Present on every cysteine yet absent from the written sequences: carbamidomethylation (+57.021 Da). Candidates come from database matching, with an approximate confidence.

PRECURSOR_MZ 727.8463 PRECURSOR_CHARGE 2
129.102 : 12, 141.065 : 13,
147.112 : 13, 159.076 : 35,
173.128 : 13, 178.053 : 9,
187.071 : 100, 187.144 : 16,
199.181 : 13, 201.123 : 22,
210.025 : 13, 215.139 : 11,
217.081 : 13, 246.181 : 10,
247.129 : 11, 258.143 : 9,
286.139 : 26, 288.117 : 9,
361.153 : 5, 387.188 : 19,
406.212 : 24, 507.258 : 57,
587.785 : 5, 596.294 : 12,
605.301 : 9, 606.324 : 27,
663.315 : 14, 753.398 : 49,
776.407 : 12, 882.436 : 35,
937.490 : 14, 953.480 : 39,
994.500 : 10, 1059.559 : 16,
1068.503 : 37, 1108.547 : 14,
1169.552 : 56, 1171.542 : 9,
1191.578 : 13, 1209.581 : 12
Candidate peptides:
  GEVTDAEFVTCVK	99%
Mass error: +1.5 ppm | Explained intensity: 73% | Bond coverage: 11 of 12 | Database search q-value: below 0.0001 | Source protein: Uncharacterized protein (RAM_00205, A0A9R0NQ32) | Organism: Amycolatopsis mediterranei
Fragment matches:
  147.112 y1
  246.181 y2
  406.212 y3
  507.258 y4
  606.324 y5
  753.398 y6
  882.436 y7
  953.480 y8
  1068.503 y9
  1169.552 y10
  187.071 b2
  286.139 b3
  387.188 b4
  129.102 y1-H2O
  159.076 a2
  258.143 a3
  173.128 int. VT-CO
  201.123 int. VT
  217.081 int. TD
  288.117 int. TDA
  361.153 int. VTC

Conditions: Sample origin: Amycolatopsis mediterranei S699. Protease: trypsin. Acquisition was done on Q Exactive.